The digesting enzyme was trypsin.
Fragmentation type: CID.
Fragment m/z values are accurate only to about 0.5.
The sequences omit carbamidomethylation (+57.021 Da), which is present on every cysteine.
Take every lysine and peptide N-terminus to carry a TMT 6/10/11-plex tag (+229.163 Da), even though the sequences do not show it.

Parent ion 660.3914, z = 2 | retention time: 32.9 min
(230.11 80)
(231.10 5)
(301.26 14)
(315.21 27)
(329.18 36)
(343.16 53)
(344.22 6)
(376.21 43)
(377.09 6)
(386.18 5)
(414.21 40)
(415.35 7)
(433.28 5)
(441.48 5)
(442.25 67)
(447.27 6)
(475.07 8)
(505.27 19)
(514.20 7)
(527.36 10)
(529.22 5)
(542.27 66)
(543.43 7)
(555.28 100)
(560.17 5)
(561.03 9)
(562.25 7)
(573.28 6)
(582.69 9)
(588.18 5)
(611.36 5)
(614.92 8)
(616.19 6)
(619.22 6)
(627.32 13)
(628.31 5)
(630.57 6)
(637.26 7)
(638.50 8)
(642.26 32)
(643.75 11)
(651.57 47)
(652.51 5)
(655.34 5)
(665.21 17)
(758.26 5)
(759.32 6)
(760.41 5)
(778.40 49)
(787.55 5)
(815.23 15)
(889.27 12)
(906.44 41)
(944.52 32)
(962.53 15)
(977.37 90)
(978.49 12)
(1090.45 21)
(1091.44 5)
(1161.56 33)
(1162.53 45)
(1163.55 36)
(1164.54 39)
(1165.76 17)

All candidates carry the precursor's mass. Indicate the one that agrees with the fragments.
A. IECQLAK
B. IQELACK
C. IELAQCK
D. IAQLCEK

Candidate D. Matched b and y ions stand at 7 for A, 4 for B, 4 for C and 12 for D.

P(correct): 0.99
Identified fragments: y6 at 977.37 | b3 at 542.27 | b1 at 343.16 | y4 at 778.40 | parent-H2O^2 at 651.57 | y1 at 376.21 | y5 at 906.44 | b2 at 414.21 | b6 at 944.52 | a1 at 315.21 | y2 at 505.27 | y3 at 665.21 | y6 isotope at 978.49 | a3 at 514.20 | b3 isotope at 543.43 | b2 isotope at 415.35 | b4-H2O at 637.26 | y1 isotope at 377.09 | b4 at 655.34 | a2 at 386.18